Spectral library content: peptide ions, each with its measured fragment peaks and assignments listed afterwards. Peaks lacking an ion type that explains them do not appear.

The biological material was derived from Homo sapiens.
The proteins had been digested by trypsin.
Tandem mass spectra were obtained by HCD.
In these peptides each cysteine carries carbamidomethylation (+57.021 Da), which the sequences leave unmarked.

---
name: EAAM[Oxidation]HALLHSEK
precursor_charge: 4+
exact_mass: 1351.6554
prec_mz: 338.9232
msms:
  - [110.072, 100, "immonium H"]
  - [115.087, 12, "internal AA-CO"]
  - [129.103, 25, "y1-H2O"]
  - [130.087, 26, "y1-NH3"]
  - [143.082, 7, "internal AA"]
  - [147.114, 30, "y1"]
  - [157.134, 12, "internal AL-CO"]
  - [181.110, 9, "internal HA-CO"]
  - [183.077, 23, "b2-H2O"]
  - [185.130, 6, "internal AL"]
  - [209.104, 25, "internal HA"]
  - [217.083, 7, "internal SE"]
  - [225.099, 14, "internal HS"]
  - [250.628, 25, "y4 2+"]
  - [251.152, 8, "internal LH"]
  - [258.146, 13, "y2-H2O"]
  - [276.157, 8, "y2"]
  - [285.103, 8, "internal M[Oxidation]H"]
  - [307.169, 7, "y5 2+"]
  - [312.177, 27, "y8 3+"]
  - [322.190, 12, "internal HAL"]
  - [354.144, 9, "internal HSE"]
  - [356.141, 12, "internal AM[Oxidation]H"]
  - [361.189, 15, "y9 3+"]
  - [363.189, 63, "y3"]
  - [363.711, 10, "y6 2+"]
  - [384.868, 25, "y10 3+"]
  - [399.230, 17, "y7 2+"]
  - [427.176, 10, "internal AAM[Oxidation]H"]
  - [435.274, 14, "internal HALL"]
  - [458.756, 14, "y8-H2O 2+"]
  - [467.761, 55, "y8 2+"]
  - [482.238, 16, "y4-H2O"]
  - [500.248, 39, "y4"]
  - [509.280, 10, "y9-CH4SO 2+"]
  - [541.275, 10, "y9 2+"]
  - [613.333, 25, "y5"]
  - [726.417, 18, "y6"]
  - [797.455, 23, "y7"]
Confidence: almost certain